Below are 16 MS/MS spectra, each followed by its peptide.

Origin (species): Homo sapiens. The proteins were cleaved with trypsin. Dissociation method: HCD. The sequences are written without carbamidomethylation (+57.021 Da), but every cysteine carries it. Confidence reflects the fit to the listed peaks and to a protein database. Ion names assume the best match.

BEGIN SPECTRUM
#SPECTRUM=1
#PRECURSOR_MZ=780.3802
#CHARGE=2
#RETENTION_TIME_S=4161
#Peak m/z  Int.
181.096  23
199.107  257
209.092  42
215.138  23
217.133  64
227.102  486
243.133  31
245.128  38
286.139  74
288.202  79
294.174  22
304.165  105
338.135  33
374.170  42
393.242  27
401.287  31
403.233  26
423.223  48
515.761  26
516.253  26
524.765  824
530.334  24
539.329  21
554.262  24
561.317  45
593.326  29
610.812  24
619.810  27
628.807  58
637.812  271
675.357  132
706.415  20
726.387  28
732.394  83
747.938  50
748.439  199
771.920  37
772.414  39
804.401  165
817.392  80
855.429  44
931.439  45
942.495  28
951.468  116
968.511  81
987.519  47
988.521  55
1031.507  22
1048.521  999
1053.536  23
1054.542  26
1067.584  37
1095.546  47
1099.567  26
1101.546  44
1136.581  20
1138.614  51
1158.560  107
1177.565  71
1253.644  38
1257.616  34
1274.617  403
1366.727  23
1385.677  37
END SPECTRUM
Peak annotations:
1048.521	y8
524.765	y8(2+)
227.102	internal EP
1274.617	y10
637.812	y10(2+)
199.107	internal EP-CO
804.401	y6
675.357	y5
951.468	y7
288.202	y2
286.139	b2
1177.565	y9
217.133	internal PF-CO
628.807	y10-H2O(2+)
561.317	y4
374.170	internal EPF
209.092	internal EP-H2O
245.128	internal PF
401.287	y3
515.761	y8-H2O(2+)
516.253	y8-NH3(2+)
Rank 1: (carb)-IEPEPFENCLLR
Match probability: 0.99
Mods: carbamylation on the N-terminus
Mass error: +0.6 ppm
Protein match: Glutathione synthetase (GSS, P48637)
Position in protein: 401-412
Precursor neutral mass: 1558.746 Da

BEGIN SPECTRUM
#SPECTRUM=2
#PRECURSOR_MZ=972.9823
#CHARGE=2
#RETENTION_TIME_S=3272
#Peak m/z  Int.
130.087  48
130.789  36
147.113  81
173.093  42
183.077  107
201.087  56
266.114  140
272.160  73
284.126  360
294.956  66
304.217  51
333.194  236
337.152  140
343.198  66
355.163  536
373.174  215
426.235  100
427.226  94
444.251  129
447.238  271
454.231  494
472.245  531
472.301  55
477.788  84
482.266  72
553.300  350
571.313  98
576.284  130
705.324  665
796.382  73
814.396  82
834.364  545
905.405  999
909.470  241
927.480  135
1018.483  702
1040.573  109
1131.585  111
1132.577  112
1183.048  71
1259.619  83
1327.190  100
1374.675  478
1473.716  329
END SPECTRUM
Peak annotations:
905.405	y7
1018.483	y8
705.324	y5
834.364	y6
355.163	b4-H2O
472.245	b5
454.231	b5-H2O
1374.675	y11
284.126	b3-H2O
553.300	b6-H2O
1473.716	y12
447.238	y3
909.470	b9-H2O
333.194	y2
373.174	b4
927.480	b9
576.284	y4
444.251	a5
1131.585	y9
1040.573	b10
183.077	b2-H2O
571.313	b6
1259.619	y10
814.396	b8
147.113	y1
796.382	b8-H2O
272.160	internal TAV
343.198	internal ATAV
201.087	b2
130.087	y1-NH3
173.093	a2
Rank 1: EATAVVDQILAQ(deam)EENWK
Match probability: 0.99
Mods: deamidation on Q12
Mass error: +1.2 ppm
Protein match: StAR-related lipid transfer protein 3 (STARD3, Q14849)
Position in protein: 244-260
Precursor neutral mass: 1943.950 Da

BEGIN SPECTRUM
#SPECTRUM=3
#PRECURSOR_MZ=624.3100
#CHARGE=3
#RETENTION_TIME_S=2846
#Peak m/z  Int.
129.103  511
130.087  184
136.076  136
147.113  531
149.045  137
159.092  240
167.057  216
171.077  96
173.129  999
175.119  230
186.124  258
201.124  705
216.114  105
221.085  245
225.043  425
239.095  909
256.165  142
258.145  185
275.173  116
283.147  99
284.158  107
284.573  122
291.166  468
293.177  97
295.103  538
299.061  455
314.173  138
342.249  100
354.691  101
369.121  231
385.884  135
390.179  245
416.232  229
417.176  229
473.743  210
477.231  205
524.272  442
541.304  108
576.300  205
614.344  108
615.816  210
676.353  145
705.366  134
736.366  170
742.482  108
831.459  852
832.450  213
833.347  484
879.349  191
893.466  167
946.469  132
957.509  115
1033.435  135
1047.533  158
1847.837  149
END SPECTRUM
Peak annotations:
201.124	a2
147.113	y1
129.103	y1-H2O
615.816	y11-NH3(2+)
477.231	y4
576.300	y5
258.145	y2-NH3
130.087	y1-NH3
736.366	b6
275.173	y2
Rank 1: EVHEQLLSTEQVSDQK with an M+1 precursor
Match probability: 0.90
Mods: none
Protein match: Multimerin-1 (MMRN1, Q13201)
Position in protein: 515-530
Precursor neutral mass: 1869.908 Da (M+1 peak)

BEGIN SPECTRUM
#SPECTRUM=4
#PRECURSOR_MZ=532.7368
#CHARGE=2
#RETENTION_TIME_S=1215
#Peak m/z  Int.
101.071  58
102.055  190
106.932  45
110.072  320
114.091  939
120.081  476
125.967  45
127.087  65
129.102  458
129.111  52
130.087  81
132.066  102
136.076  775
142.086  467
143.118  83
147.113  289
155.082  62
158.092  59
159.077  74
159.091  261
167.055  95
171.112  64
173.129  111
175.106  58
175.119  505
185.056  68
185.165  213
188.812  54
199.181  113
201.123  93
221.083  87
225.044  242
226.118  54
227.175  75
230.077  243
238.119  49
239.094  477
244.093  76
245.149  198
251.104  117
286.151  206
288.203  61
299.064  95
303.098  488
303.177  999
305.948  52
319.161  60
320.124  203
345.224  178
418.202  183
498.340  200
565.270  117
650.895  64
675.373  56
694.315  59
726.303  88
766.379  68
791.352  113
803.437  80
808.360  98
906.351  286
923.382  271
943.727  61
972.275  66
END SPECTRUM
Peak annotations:
303.177	y2
114.091	a1
175.119	y1
120.081	imm. F
142.086	b1
906.351	y7-NH3
923.382	y7
286.151	y2-NH3
102.055	imm. E
418.202	y3
565.270	y4
808.360	y6
158.092	y1-NH3
694.315	y5
101.071	imm. Q
Rank 1: (ac)-VDNEFDQR
Match probability: 0.99
Mods: acetylation on the N-terminus
Mass error: +1.9 ppm
Protein match: Cytoplasmic dynein 1 heavy chain 1 (DYNC1H1, Q14204)
Position in protein: 4256-4263
Precursor neutral mass: 1063.459 Da

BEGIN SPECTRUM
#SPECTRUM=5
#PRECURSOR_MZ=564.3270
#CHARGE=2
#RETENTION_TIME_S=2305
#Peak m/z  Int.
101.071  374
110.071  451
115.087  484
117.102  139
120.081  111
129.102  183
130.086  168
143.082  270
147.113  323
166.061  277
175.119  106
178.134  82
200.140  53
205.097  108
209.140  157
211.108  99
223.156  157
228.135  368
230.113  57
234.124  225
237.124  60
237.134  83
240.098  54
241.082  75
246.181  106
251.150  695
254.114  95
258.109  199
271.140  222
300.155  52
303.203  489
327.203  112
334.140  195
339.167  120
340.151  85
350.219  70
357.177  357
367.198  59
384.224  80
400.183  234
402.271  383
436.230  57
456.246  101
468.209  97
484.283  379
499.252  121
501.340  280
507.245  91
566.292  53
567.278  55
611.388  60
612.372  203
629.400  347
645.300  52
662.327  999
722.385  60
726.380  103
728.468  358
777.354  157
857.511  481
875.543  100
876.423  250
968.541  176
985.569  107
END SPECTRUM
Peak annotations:
303.203	y3
115.087	a1
857.511	y8
402.271	y4
484.283	y9-H2O(2+)
101.071	imm. Q
228.135	internal VQ
728.468	y7
357.177	internal QEV
629.400	y6
147.113	y1
501.340	y5
143.082	b1
400.183	b3
271.140	b2
612.372	y6-NH3
258.109	internal QE
129.102	y1-H2O
968.541	y9-NH3
130.086	y1-NH3
499.252	b4
339.167	internal QEV-H2O
327.203	internal VQV
985.569	y9
246.181	y2
726.380	b6
456.246	internal EVQV
254.114	b2-NH3
384.224	internal QVVG
230.113	internal QE-CO
240.098	internal QE-H2O
200.140	internal VQ-CO
Rank 1: (carb)-VQEVQVVGVK
Match probability: 0.99
Mods: carbamylation on the N-terminus
Mass error: +4.3 ppm
Protein match: Medium-chain acyl-CoA ligase ACSF2, mitochondrial (ACSF2, Q96CM8)
Position in protein: 535-544
Precursor neutral mass: 1126.639 Da

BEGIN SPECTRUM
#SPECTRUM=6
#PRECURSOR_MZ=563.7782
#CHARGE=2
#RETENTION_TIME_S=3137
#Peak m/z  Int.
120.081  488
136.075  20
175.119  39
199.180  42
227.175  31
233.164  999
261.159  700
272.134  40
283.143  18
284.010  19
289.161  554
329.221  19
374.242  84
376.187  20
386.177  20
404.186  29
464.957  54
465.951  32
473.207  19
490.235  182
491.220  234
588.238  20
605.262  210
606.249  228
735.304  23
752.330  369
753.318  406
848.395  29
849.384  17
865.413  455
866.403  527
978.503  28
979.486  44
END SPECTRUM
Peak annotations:
233.164	a2
261.159	b2
289.161	y2
866.403	y7
120.081	imm. F
753.318	y6
491.220	y4
606.249	y5
374.242	b3
979.486	y8
199.180	internal LL-CO
272.134	y2-NH3
175.119	y1
227.175	internal LL
404.186	y3
848.395	y7-H2O
735.304	y6-H2O
386.177	y3-H2O
376.187	internal LFD
588.238	y5-H2O
473.207	y4-H2O
849.384	y7-NH3
Rank 1: FLLFDSN(deam)NR
Match probability: 0.99
Mods: deamidation on N7
Mass error: -3.2 ppm
Precursor neutral mass: 1125.542 Da

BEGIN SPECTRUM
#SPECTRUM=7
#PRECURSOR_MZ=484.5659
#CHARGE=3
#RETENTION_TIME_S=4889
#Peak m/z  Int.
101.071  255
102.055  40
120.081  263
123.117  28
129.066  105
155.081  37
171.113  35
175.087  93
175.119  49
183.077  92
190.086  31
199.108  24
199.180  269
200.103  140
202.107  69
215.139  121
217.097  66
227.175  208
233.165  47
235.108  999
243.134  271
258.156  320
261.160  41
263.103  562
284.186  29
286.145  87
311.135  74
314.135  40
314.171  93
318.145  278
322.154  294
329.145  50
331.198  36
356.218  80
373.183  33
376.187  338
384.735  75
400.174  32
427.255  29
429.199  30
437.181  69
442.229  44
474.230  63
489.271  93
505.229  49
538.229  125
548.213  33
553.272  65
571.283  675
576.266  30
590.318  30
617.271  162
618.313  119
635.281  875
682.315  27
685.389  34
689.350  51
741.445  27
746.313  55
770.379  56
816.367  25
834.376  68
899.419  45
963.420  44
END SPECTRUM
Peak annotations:
235.108	a2
635.281	y5
571.283	y5-CH4SO
263.103	b2
376.187	b3
258.156	y2-CH4SO
322.154	y2
318.145	y5(2+)
243.134	internal LE
199.180	internal LL-CO
120.081	imm. F
101.071	imm. Q
227.175	internal LL
617.271	y5-H2O
200.103	internal AQ
538.229	y4
215.139	internal LE-CO
618.313	b5
314.171	internal LEA
489.271	b4
286.145	y5-CH4SO(2+)
356.218	internal LLE
311.135	internal EAQ-H2O
437.181	y3
834.376	y7
474.230	y4-CH4SO
770.379	y7-CH4SO
746.313	y6-NH3
689.350	b6
329.145	internal EAQ
175.119	y1
233.165	internal FL-CO
899.419	y8-CH4SO
442.229	internal LEAQ
963.420	y8
261.160	internal FL
102.055	imm. E
314.135	internal PTD
171.113	internal PT-CO
373.183	y3-CH4SO
590.318	a5
427.255	internal LLEA
816.367	y7-H2O
199.108	internal PT
Rank 1: DFLLEAQPTDM(ox)R
Match probability: 0.99
Mods: oxidation on M11
Mass error: -0.2 ppm
Protein match: Activated CDC42 kinase 1 (TNK2, Q07912)
Position in protein: 383-394
Precursor neutral mass: 1450.676 Da

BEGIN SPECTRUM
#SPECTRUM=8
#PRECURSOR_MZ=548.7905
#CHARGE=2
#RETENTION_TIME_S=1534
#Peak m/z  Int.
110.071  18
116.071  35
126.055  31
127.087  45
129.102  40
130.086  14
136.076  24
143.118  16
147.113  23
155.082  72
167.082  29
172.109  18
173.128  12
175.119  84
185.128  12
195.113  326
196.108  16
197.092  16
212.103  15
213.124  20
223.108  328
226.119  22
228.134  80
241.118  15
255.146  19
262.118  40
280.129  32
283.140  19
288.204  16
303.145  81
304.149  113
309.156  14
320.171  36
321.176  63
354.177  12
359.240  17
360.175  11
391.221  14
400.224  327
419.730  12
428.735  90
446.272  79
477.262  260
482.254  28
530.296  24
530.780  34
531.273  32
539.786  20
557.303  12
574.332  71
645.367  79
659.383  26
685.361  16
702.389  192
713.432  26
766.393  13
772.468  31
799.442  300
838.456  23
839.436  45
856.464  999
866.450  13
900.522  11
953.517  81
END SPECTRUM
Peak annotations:
856.464	y9
223.108	b2-H2O
400.224	y8(2+)
799.442	y8
477.262	y10(2+)
702.389	y7
428.735	y9(2+)
175.119	y1
953.517	y10
645.367	y6
446.272	y4
155.082	internal PG
574.332	y5
127.087	internal PG-CO
839.436	y9-NH3
116.071	a1
280.129	b3-H2O
838.456	y9-H2O
226.119	internal PGA
213.124	a2
539.786	precursor-H2O(2+)
283.140	internal GPGA
359.240	y3
288.204	y2
685.361	y7-NH3
212.103	internal GPG
241.118	b2
309.156	internal PGPG
391.221	y8-H2O(2+)
419.730	y9-H2O(2+)
557.303	y5-NH3
354.177	internal PGAQ
185.128	internal AL
Rank 1: (ac)-TPGPGAQSALR
Match probability: 0.99
Mods: acetylation on the N-terminus
Mass error: -0.8 ppm
Protein match: Small ribosomal subunit protein uS11 (RPS14, P62263)
Position in protein: 107-117
Precursor neutral mass: 1095.566 Da

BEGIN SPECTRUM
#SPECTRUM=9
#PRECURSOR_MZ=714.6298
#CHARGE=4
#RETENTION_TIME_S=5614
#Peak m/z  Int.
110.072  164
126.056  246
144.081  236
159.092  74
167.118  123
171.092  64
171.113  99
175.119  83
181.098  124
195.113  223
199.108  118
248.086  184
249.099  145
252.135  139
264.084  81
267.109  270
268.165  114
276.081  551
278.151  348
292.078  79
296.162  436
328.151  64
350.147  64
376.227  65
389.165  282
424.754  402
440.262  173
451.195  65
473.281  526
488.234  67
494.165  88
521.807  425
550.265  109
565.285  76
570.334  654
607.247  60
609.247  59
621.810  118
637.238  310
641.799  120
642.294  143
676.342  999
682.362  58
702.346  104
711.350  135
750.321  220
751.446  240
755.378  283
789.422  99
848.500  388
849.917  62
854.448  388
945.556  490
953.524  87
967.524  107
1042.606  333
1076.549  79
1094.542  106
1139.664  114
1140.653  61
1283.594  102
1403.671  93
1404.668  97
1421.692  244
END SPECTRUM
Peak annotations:
570.334	y11(2+)
473.281	y9(2+)
945.556	y9
296.162	internal PPT
521.807	y10(2+)
424.754	y8(2+)
848.500	y8
278.151	internal PPT-H2O
1042.606	y10
267.109	b2
1421.692	b13
751.446	y7
195.113	internal PP
440.262	y4
110.072	imm. H
249.099	b2-H2O
711.350	b13(2+)
181.098	internal PT-H2O
167.118	internal PP-CO
199.108	internal PT
1139.664	y11
550.265	b5-H2O
1094.542	b10
171.113	internal PT-CO
1404.668	b13-NH3
1403.671	b13-H2O
175.119	y1
451.195	b4-H2O
376.227	y7(2+)
350.147	b3-H2O
328.151	internal PTE
849.917	b16-H2O(2+)
Rank 1: EHTTVKPTEAPTEPPTPPPPPTIPPAR
Match probability: 0.90
Mods: none
Mass error: +1.3 ppm
Protein match: Collagen alpha-1(XII) chain (COL12A1, Q99715)
Position in protein: 2288-2314
Precursor neutral mass: 2854.490 Da

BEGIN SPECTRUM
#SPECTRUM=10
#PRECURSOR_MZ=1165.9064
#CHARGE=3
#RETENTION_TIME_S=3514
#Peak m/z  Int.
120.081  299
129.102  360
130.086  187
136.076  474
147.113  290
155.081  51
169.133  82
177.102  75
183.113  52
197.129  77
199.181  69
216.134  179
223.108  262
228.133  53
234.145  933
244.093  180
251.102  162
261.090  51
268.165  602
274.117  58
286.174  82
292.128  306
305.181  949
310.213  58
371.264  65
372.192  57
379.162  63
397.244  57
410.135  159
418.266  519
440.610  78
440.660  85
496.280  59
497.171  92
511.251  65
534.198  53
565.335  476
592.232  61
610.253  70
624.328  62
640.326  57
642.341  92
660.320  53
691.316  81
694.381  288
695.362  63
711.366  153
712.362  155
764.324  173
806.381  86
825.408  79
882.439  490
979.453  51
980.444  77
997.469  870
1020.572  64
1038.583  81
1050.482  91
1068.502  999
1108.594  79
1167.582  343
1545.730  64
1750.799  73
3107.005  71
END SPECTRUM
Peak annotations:
1068.502	y10
305.181	y3
234.145	y2
997.469	y9
268.165	b3-H2O
418.266	y4
882.439	y8
565.335	y5
136.076	imm. Y
129.102	y1-H2O
1167.582	y11
292.128	internal YQ
120.081	imm. F
147.113	y1
694.381	y6
223.108	internal SY-CO
130.086	y1-NH3
244.093	internal NE
216.134	y2-H2O
251.102	internal SY
410.135	internal YMD
711.366	b7-H2O
642.341	b6
497.171	internal SYMD
1050.482	y10-H2O
169.133	internal PV-CO
286.174	b3
1038.583	b10
1108.594	b11-NH3
980.444	y9-NH3
197.129	internal PV
1020.572	b10-H2O
1545.730	y14
379.162	internal SYQ
624.328	b6-H2O
496.280	b5-NH3
310.213	internal PVL
397.244	internal SPVL
228.133	internal IN
155.081	b2-H2O
261.090	internal ME
979.453	y9-H2O
Rank 1: ATLINESPVLSYMDLVGFSYQVAN(deam)GMEFLASK
Match probability: 0.90
Mods: deamidation on N24
Mass error: -0.5 ppm
Protein match: Platelet-derived growth factor receptor beta (PDGFRB, P09619)
Position in protein: 789-820
Precursor neutral mass: 3494.697 Da

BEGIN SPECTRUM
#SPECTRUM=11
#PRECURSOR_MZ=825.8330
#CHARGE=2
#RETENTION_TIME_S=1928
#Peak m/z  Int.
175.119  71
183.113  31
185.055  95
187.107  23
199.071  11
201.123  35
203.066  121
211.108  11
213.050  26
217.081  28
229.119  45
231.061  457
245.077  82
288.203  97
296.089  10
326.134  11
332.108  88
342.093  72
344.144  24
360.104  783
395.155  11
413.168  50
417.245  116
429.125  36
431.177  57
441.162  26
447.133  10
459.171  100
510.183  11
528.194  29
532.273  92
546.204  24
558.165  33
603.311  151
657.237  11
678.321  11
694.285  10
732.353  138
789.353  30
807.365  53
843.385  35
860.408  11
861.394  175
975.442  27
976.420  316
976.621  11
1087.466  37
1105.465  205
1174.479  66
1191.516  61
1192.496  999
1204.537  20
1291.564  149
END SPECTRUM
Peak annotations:
1192.496	y10
360.104	b3
231.061	b2
976.420	y8
1105.465	y9
861.394	y7
603.311	y5
1291.564	y11
732.353	y6
203.066	a2
417.245	y3
459.171	b4
288.203	y2
532.273	y4
332.108	a3
245.077	internal DE
342.093	b3-H2O
175.119	y1
1174.479	y10-H2O
431.177	a4
229.119	internal EV
843.385	y7-H2O
201.123	internal EV-CO
528.194	b5-H2O
217.081	internal SE
441.162	b4-H2O
213.050	b2-H2O
344.144	internal DEV
546.204	b5
187.107	internal VS
657.237	b6-H2O
326.134	internal DEV-H2O
199.071	internal SE-H2O
211.108	internal EV-H2O
Rank 1: DDEVSEDEEADQ(deam)LR
Match probability: 0.99
Mods: deamidation on Q12
Mass error: -1.6 ppm
Protein match: Peroxisomal leader peptide-processing protease (TYSND1, Q2T9J0)
Position in protein: 167-180
Precursor neutral mass: 1649.651 Da

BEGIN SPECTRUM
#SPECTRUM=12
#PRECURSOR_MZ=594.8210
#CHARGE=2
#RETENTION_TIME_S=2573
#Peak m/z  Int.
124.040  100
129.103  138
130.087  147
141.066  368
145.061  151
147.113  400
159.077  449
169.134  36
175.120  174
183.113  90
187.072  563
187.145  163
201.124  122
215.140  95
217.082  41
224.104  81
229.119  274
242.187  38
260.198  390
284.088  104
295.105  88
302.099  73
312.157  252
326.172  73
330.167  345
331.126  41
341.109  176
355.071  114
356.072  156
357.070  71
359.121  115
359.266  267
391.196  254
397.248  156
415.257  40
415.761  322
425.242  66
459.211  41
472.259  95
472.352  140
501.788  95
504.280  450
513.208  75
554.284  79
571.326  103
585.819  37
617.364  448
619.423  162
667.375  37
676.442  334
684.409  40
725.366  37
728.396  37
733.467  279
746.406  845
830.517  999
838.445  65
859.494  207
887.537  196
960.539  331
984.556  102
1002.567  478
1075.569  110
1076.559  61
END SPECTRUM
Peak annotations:
830.517	y8
187.072	b2
1002.567	y10
159.077	a2
147.113	y1
260.198	y2
676.442	y6
415.761	y8(2+)
733.467	y7
359.266	y3
887.537	y9
341.109	b4-H2O
619.423	y5
130.087	y1-NH3
472.352	y4
129.103	y1-H2O
359.121	b4
284.088	b3-H2O
571.326	internal PGGFIV
472.259	internal PGGFI
501.788	y10(2+)
302.099	b3
331.126	a4
242.187	y2-H2O
585.819	precursor-H2O(2+)
Rank 1: GEN(deam)GPGGFIVLK
Match probability: 0.99
Mods: deamidation on N3
Mass error: +7.4 ppm
Protein match: StAR-related lipid transfer protein 3 (STARD3, Q14849)
Position in protein: 381-392
Precursor neutral mass: 1187.627 Da

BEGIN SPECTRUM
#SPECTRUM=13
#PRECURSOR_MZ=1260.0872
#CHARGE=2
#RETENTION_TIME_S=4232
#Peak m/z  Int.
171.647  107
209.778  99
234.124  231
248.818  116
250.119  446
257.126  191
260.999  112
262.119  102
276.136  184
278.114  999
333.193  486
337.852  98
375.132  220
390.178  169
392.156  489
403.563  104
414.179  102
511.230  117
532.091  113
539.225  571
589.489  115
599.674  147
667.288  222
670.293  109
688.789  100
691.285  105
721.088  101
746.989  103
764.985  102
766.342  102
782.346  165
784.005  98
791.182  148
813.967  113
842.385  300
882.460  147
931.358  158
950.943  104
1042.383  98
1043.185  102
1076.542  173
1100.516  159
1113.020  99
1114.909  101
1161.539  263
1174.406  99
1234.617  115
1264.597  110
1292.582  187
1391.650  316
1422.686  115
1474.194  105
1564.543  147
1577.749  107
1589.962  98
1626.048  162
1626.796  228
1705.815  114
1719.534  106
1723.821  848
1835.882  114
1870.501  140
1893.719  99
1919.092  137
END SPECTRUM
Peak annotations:
278.114	b2
1723.821	y16
539.225	b4
392.156	b3
333.193	y2
250.119	a2
234.124	internal NF-CO
1626.796	y15
667.288	b5
375.132	b3-NH3
257.126	internal QQ
276.136	internal FQ
1076.542	y9
390.178	internal NFQ
882.460	y7
511.230	a4
1422.686	y13
1234.617	y11
1705.815	y16-H2O
262.119	internal NF
Rank 1: NYNFQQPGFTSGTGHFTAMVWK with an M+1 precursor
Match probability: 0.90
Mods: none
Protein match: Golgi-associated plant pathogenesis-related protein 1 (GLIPR2, Q9H4G4)
Position in protein: 89-110
Precursor neutral mass: 2518.160 Da (M+1 peak)

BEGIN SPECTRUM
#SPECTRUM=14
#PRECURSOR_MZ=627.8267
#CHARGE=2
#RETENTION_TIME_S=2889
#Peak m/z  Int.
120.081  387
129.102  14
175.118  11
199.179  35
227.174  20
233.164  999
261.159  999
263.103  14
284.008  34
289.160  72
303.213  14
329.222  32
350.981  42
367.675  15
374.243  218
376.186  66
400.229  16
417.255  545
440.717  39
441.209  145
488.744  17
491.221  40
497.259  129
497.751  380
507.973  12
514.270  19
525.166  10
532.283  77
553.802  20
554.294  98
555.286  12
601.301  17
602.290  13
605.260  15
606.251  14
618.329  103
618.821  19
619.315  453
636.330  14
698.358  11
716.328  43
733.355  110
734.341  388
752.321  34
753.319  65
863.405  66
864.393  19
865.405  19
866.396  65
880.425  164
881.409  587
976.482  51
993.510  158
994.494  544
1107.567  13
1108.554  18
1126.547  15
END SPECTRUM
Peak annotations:
233.164	a2
261.159	b2
881.409	y7
417.255	y3
994.494	y8
619.315	y5
734.341	y6
120.081	imm. F
497.751	y8(2+)
374.243	b3
441.209	y7(2+)
618.329	b5-H2O
554.294	y9(2+)
532.283	y4
376.186	internal LFD
863.405	y7-H2O
976.482	y8-H2O
716.328	y6-H2O
199.179	internal LL-CO
227.174	internal LL
618.821	precursor-H2O(2+)
514.270	y4-H2O
488.744	y8-H2O(2+)
601.301	y5-H2O
400.229	y3-NH3
367.675	y6(2+)
129.102	y1-H2O
303.213	y2
263.103	internal FD
1107.567	y9
602.290	y5-NH3
Rank 1: FLLFDSN(deam)NRK
Match probability: 0.99
Mods: deamidation on N7
Mass error: -1.3 ppm
Precursor neutral mass: 1253.639 Da

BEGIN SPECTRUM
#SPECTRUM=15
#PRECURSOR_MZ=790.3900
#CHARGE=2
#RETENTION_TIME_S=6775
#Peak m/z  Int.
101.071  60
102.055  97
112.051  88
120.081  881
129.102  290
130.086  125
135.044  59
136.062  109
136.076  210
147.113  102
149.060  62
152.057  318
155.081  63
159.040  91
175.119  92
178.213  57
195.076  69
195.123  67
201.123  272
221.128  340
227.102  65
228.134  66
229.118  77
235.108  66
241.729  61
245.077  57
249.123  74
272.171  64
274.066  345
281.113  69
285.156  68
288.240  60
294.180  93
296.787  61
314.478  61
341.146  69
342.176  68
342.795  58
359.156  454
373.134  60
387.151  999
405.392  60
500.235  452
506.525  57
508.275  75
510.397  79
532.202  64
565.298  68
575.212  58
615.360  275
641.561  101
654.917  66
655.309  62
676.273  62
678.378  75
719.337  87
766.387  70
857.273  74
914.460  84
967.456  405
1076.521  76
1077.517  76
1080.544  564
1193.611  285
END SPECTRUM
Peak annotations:
387.151	b3
120.081	imm. F
1080.544	y9
359.156	a3
500.235	b4
967.456	y8
274.066	b2
129.102	y1-H2O
1193.611	y10
201.123	internal DI-CO
130.086	y1-NH3
147.113	y1
102.055	imm. E
294.180	y2
159.040	b1
229.118	internal DI
678.378	y6
508.275	y4
565.298	y5
Rank 1: (carb)-DDIIICEIGDVFK
Match probability: 0.99
Mods: carbamylation on the N-terminus
Mass error: +3.5 ppm
Protein match: Sorting and assembly machinery component 50 homolog (SAMM50, Q9Y512)
Position in protein: 60-72
Precursor neutral mass: 1578.765 Da

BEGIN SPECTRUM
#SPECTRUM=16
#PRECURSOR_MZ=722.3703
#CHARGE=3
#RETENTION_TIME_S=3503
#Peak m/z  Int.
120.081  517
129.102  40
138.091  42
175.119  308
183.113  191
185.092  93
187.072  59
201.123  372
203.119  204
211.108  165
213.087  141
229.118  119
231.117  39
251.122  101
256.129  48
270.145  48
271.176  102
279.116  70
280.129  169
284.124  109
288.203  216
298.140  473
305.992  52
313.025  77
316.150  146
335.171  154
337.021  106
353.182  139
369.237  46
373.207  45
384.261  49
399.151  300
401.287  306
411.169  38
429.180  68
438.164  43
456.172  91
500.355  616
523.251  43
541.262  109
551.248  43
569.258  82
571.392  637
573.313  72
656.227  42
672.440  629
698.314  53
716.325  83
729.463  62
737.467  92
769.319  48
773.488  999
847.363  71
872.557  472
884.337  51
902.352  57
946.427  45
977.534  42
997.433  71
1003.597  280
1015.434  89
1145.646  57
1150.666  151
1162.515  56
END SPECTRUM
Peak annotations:
773.488	y7
571.392	y5
672.440	y6
500.355	y4
120.081	imm. F
298.140	b3-H2O
872.557	y8
201.123	a2
175.119	y1
401.287	y3
399.151	internal PDAD
1003.597	y9
288.203	y2
203.119	internal MV-CO
211.108	b2-H2O
1150.666	y10
316.150	b3
213.087	internal PD
229.118	b2
284.124	internal PDA
271.176	y2-NH3
251.122	internal FM-CO
185.092	internal PD-CO
456.172	internal PDADG
1015.434	b10
569.258	internal PDADGL
997.433	b10-H2O
279.116	internal FM
429.180	b4-H2O
187.072	internal DA
902.352	b9
1162.515	b11
884.337	b9-H2O
384.261	y3-NH3
373.207	internal VTTA
231.117	internal MV
Rank 1: EVSMPDADGLFMVTTAVIIR
Match probability: 0.99
Mods: none
Mass error: -0.8 ppm
Protein match: Butyrophilin subfamily 2 member A1 (BTN2A1, Q7KYR7)
Position in protein: 191-210
Precursor neutral mass: 2164.089 Da